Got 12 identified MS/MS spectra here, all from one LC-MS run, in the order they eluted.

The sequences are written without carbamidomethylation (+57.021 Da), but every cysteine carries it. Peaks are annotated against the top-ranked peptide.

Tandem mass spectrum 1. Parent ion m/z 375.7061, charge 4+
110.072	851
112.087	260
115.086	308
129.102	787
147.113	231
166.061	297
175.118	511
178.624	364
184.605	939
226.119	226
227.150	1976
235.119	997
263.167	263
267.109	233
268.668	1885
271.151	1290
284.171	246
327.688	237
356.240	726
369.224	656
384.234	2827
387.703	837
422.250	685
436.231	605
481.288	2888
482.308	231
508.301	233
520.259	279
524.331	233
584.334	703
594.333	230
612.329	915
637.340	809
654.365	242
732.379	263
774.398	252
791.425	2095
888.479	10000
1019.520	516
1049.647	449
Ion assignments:
- y7, 888.479
- b5, 481.288
- b4, 384.234
- y6, 791.425
- b3, 271.151
- internal-PH, 235.119
- b6, 612.329
- imm(H), 110.072
- y6-NH3^2+, 387.703
- y5-NH3, 637.340
- a4, 356.240
- a6, 584.334
- y3, 369.224
- y7-NH3^2+, 436.231
- y8, 1019.520
- y1, 175.118
- internal-PHER, 520.259
- y4^2+, 263.167
- imm(R-NH3), 112.087
- y6-NH3, 774.398
- y5, 654.365
- y5^2+, 327.688
- internal-HE, 267.109
- y4-NH3, 508.301
Peptide call: GGRLPMPHERPPR (prob. 0.99)
Monoisotopic mass: 1498.7939 Da
Bond coverage: 9 of 12
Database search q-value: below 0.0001
Protein's organism: Sordaria macrospora
Measured neutral mass: 1498.795 Da

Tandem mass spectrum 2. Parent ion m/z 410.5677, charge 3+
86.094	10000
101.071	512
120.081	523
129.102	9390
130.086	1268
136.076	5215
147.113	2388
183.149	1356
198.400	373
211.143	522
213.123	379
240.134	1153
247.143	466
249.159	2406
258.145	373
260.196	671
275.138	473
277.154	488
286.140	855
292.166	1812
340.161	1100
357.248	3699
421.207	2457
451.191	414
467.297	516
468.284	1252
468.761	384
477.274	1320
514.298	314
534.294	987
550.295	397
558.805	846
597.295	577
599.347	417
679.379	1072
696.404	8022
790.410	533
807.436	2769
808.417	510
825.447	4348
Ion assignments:
- imm(L/I), 86.094
- y1-H2O, 129.102
- y6, 696.404
- imm(Y), 136.076
- y7, 825.447
- y3, 357.248
- y7-H2O, 807.436
- internal-YKE, 421.207
- a2, 249.159
- y1, 147.113
- internal-YK, 292.166
- internal-PI-CO, 183.149
- y8^2+, 477.274
- y1-NH3, 130.086
- y4-NH3, 468.284
- internal-KE-H2O, 240.134
- internal-PNQ, 340.161
- y6-NH3, 679.379
- b4, 534.294
- y9^2+, 558.805
- y2, 260.196
- internal-PI, 211.143
- y4-H2O, 467.297
- imm(Q), 101.071
- y7-NH3, 808.417
- b2, 277.154
- y5, 599.347
- y9-NH3^2+, 550.295
- y8-NH3^2+, 468.761
- internal-KE, 258.145
Peptide call: LYKEPNQPIK (prob. 0.99)
Monoisotopic mass: 1228.6816 Da
Bond coverage: 8 of 9
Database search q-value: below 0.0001
Protein's organism: Sordaria macrospora
Measured neutral mass: 1228.681 Da

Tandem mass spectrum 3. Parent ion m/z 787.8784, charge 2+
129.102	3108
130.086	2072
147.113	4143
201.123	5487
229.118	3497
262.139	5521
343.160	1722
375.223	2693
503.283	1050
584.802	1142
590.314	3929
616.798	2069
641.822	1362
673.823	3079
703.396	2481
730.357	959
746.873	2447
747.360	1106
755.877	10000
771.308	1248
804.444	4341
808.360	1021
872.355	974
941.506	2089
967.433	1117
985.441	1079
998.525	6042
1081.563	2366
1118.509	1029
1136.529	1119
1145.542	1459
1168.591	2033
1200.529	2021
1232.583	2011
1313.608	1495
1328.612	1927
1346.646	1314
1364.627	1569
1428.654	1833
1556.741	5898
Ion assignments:
- precursor-CH4SO^2+, 755.877
- y9, 998.525
- y2, 262.139
- a2, 201.123
- y7, 804.444
- y1, 147.113
- y5, 590.314
- b2, 229.118
- y1-H2O, 129.102
- y12^2+, 673.823
- y3, 375.223
- y6, 703.396
- y10-CH4SO, 1081.563
- y8, 941.506
- y1-NH3, 130.086
- y11^2+, 616.798
- y11-CH4SO, 1168.591
- b11, 1200.529
- y11, 1232.583
- y12-H2O, 1328.612
- b13, 1428.654
- b3, 343.160
- b12, 1313.608
- y12-CH4SO^2+, 641.822
- y12, 1346.646
- b7, 771.308
- y11-CH4SO^2+, 584.802
- b11-CH4SO, 1136.529
- b9-H2O, 967.433
- b9, 985.441
- y4, 503.283
- b8-CH4SO, 808.360
- b8, 872.355
- y13^2+, 730.357
Peptide call: DLNSM[+15.9949]GHTLSQLDK (prob. 0.99)
Monoisotopic mass: 1573.7406 Da
Bond coverage: 12 of 13
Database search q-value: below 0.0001
Protein's organism: Sordaria macrospora
Measured neutral mass: 1573.742 Da

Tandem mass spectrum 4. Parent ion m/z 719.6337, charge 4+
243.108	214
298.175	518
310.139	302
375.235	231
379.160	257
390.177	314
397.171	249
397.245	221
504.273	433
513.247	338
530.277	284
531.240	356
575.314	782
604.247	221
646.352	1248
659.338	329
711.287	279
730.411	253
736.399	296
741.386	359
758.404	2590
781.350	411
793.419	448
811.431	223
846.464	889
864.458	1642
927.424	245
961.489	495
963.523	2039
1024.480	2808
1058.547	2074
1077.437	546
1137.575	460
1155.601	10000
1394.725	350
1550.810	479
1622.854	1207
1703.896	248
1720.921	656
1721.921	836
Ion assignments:
- y11, 1155.601
- b7, 758.404
- y10, 1058.547
- y6, 646.352
- y8, 846.464
- b17 M+1, 1721.921
- y5, 575.314
- b17, 1720.921
- y9, 961.489
- b15, 1550.810
- y4, 504.273
- b13, 1394.725
- b6, 659.338
- internal-PPD, 310.139
- a7, 730.411
- internal-PPDS, 397.171
- b17-NH3, 1703.896
- y3, 375.235
- b16^2+, 811.431
Peptide call: KVTSENVPPKQEGVGAVPPDSLAAESIR (prob. 0.90)
Monoisotopic mass: 2874.5087 Da
Bond coverage: 13 of 27
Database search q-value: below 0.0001
Protein's organism: Sordaria macrospora
Measured neutral mass: 2874.506 Da

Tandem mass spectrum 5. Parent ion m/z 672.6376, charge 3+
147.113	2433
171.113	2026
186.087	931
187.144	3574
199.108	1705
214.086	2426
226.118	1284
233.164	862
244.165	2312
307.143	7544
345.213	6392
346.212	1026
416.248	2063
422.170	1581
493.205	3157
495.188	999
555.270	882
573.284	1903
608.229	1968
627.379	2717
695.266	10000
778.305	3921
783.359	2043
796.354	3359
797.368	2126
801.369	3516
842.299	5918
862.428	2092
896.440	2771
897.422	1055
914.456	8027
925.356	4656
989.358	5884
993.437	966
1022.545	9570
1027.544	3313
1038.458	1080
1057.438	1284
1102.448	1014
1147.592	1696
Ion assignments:
- y6, 695.266
- b9, 914.456
- y2, 307.143
- y7, 842.299
- y8, 989.358
- y7-CH4SO, 778.305
- b8, 801.369
- b10, 1027.544
- y4, 493.205
- b9-H2O, 896.440
- y1, 147.113
- b8-H2O, 783.359
- y5, 608.229
- y3, 422.170
- y9-CH4SO, 1038.458
- b9-NH3, 897.422
- y9, 1102.448
- y8^2+, 495.188
- b2, 186.087
Peptide call: ANGVKDESILFM[+15.9949]SDADCK (prob. 0.99)
Monoisotopic mass: 2014.8976 Da
Bond coverage: 11 of 17
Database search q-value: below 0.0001
Protein's organism: Sordaria macrospora
Measured neutral mass: 2014.891 Da

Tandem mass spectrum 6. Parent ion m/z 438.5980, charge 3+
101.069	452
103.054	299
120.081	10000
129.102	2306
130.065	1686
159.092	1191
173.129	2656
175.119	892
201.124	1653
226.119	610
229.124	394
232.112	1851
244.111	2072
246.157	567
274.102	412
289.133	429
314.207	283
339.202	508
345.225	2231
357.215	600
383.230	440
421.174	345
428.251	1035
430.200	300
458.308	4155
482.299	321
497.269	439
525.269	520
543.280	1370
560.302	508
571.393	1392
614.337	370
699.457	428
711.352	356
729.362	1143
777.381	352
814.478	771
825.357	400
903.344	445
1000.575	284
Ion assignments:
- y4, 458.308
- a2, 173.129
- y3, 345.225
- b2, 201.124
- y5, 571.393
- y1, 175.119
- y7, 814.478
- y2, 246.157
- b4-H2O, 383.230
- y6, 699.457
- b5-H2O, 482.299
- y9, 1000.575
- b3, 314.207
Peptide call: TVLSVDQIIVAR (prob. 0.99)
Monoisotopic mass: 1312.7715 Da
Bond coverage: 9 of 11
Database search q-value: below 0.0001
Protein's organism: Sordaria macrospora
Measured neutral mass: 1312.772 Da

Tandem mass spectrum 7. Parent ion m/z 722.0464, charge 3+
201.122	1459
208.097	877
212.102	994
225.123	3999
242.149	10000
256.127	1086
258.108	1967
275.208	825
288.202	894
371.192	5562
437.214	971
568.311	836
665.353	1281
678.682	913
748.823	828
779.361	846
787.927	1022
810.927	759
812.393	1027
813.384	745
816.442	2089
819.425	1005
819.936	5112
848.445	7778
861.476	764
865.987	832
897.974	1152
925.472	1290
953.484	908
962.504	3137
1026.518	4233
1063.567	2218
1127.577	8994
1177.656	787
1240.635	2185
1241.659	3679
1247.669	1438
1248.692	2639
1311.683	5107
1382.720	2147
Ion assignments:
- b2, 242.149
- y9, 1127.577
- b3, 371.192
- y11, 1311.683
- y8, 1026.518
- b2-NH3, 225.123
- y9-CH4SO, 1063.567
- y10, 1240.635
- y12, 1382.720
- internal-QE, 258.108
- y7, 925.472
- y5, 665.353
- internal-PGT, 256.127
- y6, 812.393
- y15^2+, 819.425
- internal-GPG, 212.102
- y18-NH3^2+, 953.484
- y2, 275.208
- y7-CH4SO, 861.476
- y15-NH3^2+, 810.927
Peptide call: IQEVGPGTAALTTLM[+15.9949]NEFKK (prob. 0.99)
Monoisotopic mass: 2163.1246 Da
Bond coverage: 12 of 19
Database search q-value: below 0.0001
Protein's organism: Sordaria macrospora
Measured neutral mass: 2163.117 Da

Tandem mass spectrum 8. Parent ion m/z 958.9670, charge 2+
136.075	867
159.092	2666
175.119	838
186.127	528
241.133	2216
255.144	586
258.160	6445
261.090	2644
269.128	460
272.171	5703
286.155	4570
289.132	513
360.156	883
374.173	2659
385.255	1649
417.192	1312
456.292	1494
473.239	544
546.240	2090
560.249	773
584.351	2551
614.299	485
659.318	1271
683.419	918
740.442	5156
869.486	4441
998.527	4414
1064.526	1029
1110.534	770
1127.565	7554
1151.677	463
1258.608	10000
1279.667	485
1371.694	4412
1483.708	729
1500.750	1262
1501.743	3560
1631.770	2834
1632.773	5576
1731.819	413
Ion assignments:
- y11, 1258.608
- y10, 1127.565
- a2, 258.160
- y2, 272.171
- y7, 740.442
- b2, 286.155
- y8, 869.486
- y9, 998.527
- y12, 1371.694
- y14, 1631.770
- imm(W), 159.092
- internal-MEL, 374.173
- internal-ME, 261.090
- y5, 584.351
- b4, 546.240
- y3, 385.255
- y4, 456.292
- b3, 417.192
- b5, 659.318
- y13, 1500.750
- y6, 683.419
- internal-VME, 360.156
- y1, 175.119
- y10-NH3, 1110.534
- y13-NH3, 1483.708
- y2-NH3, 255.144
- internal-VMEL, 473.239
Peptide call: WVMELMEEEGVQALPR (prob. 0.99)
Monoisotopic mass: 1915.9172 Da
Bond coverage: 14 of 15
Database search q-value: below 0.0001
Protein's organism: Sordaria macrospora
Measured neutral mass: 1915.919 Da

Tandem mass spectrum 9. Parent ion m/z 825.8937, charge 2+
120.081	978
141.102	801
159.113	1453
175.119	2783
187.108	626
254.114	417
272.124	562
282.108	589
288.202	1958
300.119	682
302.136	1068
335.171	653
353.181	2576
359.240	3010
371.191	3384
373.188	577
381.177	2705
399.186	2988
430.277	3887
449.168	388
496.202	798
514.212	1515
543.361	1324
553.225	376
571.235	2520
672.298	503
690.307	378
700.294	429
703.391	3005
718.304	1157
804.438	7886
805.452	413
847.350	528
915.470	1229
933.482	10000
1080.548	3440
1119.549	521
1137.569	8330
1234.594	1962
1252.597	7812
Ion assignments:
- y8, 933.482
- y10, 1137.569
- y7, 804.438
- y11, 1252.597
- y4, 430.277
- y9, 1080.548
- a4, 371.191
- y3, 359.240
- y6, 703.391
- b4, 399.186
- y1, 175.119
- b4-H2O, 381.177
- b6, 571.235
- y11-H2O, 1234.594
- y2, 288.202
- b5, 514.212
- internal-SV-CO, 159.113
- y5, 543.361
- y8-H2O, 915.470
- b7, 718.304
- internal-SVD, 302.136
- imm(F), 120.081
- b5-H2O, 496.202
- b3, 300.119
- internal-SV, 187.108
- b3-H2O, 282.108
- a3, 272.124
- b8, 847.350
- b7-H2O, 700.294
- internal-DGFE, 449.168
- a7, 690.307
- b6-H2O, 553.225
Peptide call: [-17.0265]-QTSVDGFETCIAALR (prob. 0.99)
Monoisotopic mass: 1649.7719 Da
Bond coverage: 12 of 14
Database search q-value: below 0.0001
Protein's organism: Sordaria macrospora
Measured neutral mass: 1649.773 Da

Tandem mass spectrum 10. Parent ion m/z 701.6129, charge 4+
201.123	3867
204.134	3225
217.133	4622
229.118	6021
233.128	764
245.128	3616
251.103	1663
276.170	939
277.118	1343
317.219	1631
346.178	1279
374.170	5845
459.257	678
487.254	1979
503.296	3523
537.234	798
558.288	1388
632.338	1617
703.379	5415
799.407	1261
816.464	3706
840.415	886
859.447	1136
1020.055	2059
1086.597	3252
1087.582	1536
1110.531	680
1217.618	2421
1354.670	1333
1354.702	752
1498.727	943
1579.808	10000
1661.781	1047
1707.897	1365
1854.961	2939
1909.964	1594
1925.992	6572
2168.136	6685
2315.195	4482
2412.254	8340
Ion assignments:
- y14, 1579.808
- y21, 2412.254
- y19, 2168.136
- y17, 1925.992
- b2, 229.118
- b3-H2O, 374.170
- y6, 703.379
- internal-PF-CO, 217.133
- y20, 2315.195
- a2, 201.123
- y7, 816.464
- internal-PF, 245.128
- y4, 503.296
- y10, 1086.597
- y2, 204.134
- y16, 1854.961
- y11, 1217.618
- y18^2+, 1020.055
- internal-PFEI, 487.254
- y3, 317.219
- y5, 632.338
- internal-PFEIA, 558.288
- y15, 1707.897
- internal-FE, 277.118
- internal-FK, 276.170
- internal-YPFE, 537.234
- y12, 1354.702
Peptide call: LDYPFEIAFKPQHMGNVLAEWLGK (prob. 0.99)
Monoisotopic mass: 2802.4203 Da
Bond coverage: 18 of 23
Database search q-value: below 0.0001
Protein's organism: Sordaria macrospora
Measured neutral mass: 2802.422 Da

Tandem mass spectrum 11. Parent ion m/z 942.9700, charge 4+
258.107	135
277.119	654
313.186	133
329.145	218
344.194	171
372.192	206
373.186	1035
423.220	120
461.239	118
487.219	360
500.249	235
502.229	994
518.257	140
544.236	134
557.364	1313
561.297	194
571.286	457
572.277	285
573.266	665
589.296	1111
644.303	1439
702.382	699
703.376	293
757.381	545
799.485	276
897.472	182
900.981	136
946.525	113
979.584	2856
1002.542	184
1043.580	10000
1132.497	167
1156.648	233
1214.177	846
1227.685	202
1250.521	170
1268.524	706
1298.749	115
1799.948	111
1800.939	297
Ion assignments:
- y9, 1043.580
- y9-CH4SO, 979.584
- internal-PFQEAA, 644.303
- y5, 557.364
- b5, 589.296
- internal-PFQ, 373.186
- internal-PFQE, 502.229
- b6, 702.382
- internal-PFQEA, 573.266
- b2, 277.119
- b5-H2O, 571.286
- internal-PM[+15.9949]LE, 487.219
- b5-NH3, 572.277
- y7, 799.485
- b4-H2O, 500.249
- y10, 1156.648
- internal-QEA, 329.145
- b3-H2O, 372.192
- y11, 1227.685
- internal-VPF, 344.194
- b11-H2O, 1132.497
- b4, 518.257
- internal-QE, 258.107
- internal-IQA, 313.186
- y12, 1298.749
- y8, 946.525
- y16, 1799.948
Peptide call: EFIQAIGSCGSYLDGGTNVPFQEAAIPM[+15.9949]LEPTLVK (prob. 0.90)
Monoisotopic mass: 3767.8427 Da
Bond coverage: 12 of 34
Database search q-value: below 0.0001
Protein's organism: Sordaria macrospora
Measured neutral mass: 3767.851 Da

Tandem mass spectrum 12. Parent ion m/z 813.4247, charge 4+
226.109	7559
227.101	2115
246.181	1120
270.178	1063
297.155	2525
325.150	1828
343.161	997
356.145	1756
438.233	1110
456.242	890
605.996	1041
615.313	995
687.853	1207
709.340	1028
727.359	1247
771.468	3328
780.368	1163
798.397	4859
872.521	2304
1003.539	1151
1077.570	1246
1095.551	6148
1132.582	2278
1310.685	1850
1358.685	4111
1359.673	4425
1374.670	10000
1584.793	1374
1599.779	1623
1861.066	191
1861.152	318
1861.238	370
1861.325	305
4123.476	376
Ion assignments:
- y12, 1374.670
- b12, 1095.551
- b9, 798.397
- y7, 771.468
- y8, 872.521
- internal-PE, 227.101
- y12-CH4SO, 1310.685
- b4-H2O, 325.150
- internal-PEE, 356.145
- y14, 1599.779
- b8, 727.359
- b12-H2O, 1077.570
- y12^2+, 687.853
- y2, 246.181
- b5-H2O, 438.233
- internal-GVL, 270.178
- b8-H2O, 709.340
- b4, 343.161
- b5, 456.242
Peptide call: EGGVLGDVAPTVLAAMGLPQPEEM[+15.9949]TGQNLLVK (prob. 0.85)
Monoisotopic mass: 3249.6625 Da
Bond coverage: 10 of 31
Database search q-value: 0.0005
Protein's organism: Sordaria macrospora
Measured neutral mass: 3249.670 Da

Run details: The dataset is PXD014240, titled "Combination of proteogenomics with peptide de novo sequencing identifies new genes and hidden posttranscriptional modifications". Source organism: Sordaria macrospora. The sample: strain: R19027 (wild type); genotype: wild type; genome: PRJNA391581; material: mycelium; time: 7 days; medium: BMM liquid medium; method: trypsin digestion, pH 8. Peptides were generated by digestion with trypsin.